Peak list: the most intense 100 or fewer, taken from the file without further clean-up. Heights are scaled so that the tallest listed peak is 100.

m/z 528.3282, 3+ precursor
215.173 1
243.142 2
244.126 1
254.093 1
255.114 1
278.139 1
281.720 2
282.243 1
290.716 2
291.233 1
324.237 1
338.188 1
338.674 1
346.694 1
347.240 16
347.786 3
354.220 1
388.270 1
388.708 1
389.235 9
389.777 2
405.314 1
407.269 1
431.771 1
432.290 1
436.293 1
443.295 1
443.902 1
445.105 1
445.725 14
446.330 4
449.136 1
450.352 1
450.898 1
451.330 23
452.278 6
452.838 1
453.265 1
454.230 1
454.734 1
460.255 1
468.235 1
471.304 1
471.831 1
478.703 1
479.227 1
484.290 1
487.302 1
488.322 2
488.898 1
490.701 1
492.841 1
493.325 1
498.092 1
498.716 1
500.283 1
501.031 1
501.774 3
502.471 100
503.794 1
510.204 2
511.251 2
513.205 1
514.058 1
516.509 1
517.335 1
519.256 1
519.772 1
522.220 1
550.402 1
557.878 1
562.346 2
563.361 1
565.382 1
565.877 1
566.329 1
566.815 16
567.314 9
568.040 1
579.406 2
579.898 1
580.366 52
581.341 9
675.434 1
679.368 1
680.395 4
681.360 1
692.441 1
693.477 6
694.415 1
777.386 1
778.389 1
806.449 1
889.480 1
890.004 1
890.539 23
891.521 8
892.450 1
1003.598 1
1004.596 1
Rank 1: (tmtpro)-LFDPLIEK(tmtpro)
Confidence: 99%
Chemical formula: C63[13C]14H125N11[15N]4O19
Theoretical neutral mass: 1581.9627 Da
Protein match: Ribonuclease 3 (rnc, A0A291QGE3)
Position in protein: 162-169
Taxon: Streptomyces formicae
Observed mass: 1581.963 Da
Peak annotations: y2 at 580.366; y1 at 451.330; b5 at 890.539; y3(2+) at 347.240; y7(3+) at 389.235; y5(2+) at 452.278; y3 at 693.477; b3 at 680.395; y2-18 at 562.346; b6 at 1003.598; b6 isotope at 1004.596; y3-18 at 675.434; y5-18(2+) at 443.295; b2 at 565.382; y2-17 at 563.361

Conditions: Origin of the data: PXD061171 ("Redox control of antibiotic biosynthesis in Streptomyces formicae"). The biological material was derived from Streptomyces formicae. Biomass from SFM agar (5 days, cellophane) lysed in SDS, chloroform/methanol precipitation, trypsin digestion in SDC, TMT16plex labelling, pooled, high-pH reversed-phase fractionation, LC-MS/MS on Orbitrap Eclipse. Recorded for this sample: material: whole-cell biomass; medium: SFM agar; time: 5 days growth. Cleaved with trypsin. Data were collected with CID fragmentation on Orbitrap Eclipse.